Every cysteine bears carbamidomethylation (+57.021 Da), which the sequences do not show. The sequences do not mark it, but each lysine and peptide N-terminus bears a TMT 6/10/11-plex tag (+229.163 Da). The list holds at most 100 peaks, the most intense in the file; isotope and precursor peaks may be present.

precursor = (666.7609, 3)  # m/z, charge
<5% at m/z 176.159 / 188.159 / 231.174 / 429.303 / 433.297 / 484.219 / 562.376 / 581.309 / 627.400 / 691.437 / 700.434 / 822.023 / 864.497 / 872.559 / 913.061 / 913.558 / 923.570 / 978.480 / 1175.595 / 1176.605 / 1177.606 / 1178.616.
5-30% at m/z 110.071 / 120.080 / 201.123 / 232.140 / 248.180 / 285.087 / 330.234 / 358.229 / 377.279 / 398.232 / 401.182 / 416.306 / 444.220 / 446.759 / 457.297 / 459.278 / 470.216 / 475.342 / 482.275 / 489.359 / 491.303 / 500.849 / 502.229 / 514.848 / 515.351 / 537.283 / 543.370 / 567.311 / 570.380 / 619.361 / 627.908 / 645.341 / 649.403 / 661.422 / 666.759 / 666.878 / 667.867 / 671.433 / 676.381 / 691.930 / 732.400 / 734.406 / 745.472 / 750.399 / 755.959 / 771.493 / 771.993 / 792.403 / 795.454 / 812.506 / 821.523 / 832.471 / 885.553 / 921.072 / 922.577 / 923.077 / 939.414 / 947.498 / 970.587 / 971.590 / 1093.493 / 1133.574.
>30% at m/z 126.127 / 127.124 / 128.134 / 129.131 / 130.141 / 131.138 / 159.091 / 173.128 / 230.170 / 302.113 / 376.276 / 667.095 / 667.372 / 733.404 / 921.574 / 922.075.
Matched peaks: reporter at 126.13; reporter at 127.12; reporter at 128.13; reporter at 129.13; reporter at 130.14; reporter at 131.14; cleaved tag at 230.17; cleaved tag M+1 at 231.17; a1 at 330.23; b1 at 358.23; y1 at 376.28; y1 M+1 at 377.28; a2 at 429.30; b2 at 457.30; y2 at 489.36; b5++ at 514.85; b5++ M+1 at 515.35; b3 at 570.38; b7++ at 627.40; precursor+++ at 666.76; b4 at 671.43; b8++ at 691.44; y4 at 745.47; y9++ at 771.49; y9++ M+1 at 771.99; y10-NH3++ at 812.51; y6 at 970.59; y6 M+1 at 971.59
Plausible peptides:
  QVLTKPQQQIK [0.99]
PTMs: only the fixed ones; Monoisotopic mass: 1997.2606 Da; Precursor error: +0.1 ppm; Share of listed intensity explained: 38%; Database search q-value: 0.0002; Order taken from the database: P6-Q7

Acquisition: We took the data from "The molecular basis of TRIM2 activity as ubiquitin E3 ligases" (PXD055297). The study covers Homo sapiens and Mus musculus. Recorded for this sample: method: TMT isobaric labelling, high pH reversed-phase fractionation, nanoLC-MS/MS DDA; fraction: fraction 7. Protein digestion was performed with trypsin. Frag. method: HCD.